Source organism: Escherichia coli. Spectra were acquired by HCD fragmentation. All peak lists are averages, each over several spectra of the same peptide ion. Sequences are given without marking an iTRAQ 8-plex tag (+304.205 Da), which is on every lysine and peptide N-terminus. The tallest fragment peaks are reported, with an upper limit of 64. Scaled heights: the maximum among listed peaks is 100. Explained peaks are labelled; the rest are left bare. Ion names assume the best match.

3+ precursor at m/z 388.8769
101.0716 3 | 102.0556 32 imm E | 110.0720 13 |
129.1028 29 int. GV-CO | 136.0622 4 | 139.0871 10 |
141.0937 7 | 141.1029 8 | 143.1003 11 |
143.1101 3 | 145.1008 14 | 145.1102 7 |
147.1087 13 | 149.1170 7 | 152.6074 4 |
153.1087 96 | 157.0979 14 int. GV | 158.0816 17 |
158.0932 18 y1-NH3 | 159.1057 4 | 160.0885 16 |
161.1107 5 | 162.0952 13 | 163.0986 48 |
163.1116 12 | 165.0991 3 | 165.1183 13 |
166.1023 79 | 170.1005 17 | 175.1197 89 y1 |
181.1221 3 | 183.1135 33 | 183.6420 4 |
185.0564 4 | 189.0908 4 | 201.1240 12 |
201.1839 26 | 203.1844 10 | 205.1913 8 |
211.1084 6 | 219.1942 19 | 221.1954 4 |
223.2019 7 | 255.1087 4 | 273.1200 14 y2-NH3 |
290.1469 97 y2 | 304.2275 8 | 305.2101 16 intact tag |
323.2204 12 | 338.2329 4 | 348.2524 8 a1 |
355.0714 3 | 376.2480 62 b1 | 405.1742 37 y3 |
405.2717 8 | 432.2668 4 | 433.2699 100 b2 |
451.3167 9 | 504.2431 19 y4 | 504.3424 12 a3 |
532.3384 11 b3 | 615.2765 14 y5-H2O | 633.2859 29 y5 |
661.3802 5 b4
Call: AGVEVDDR, probability 0.99
Modified residues: only the fixed ones | Elemental formula: C41[13C]7H81N14[15N]O18 | Bond coverage: 7 of 7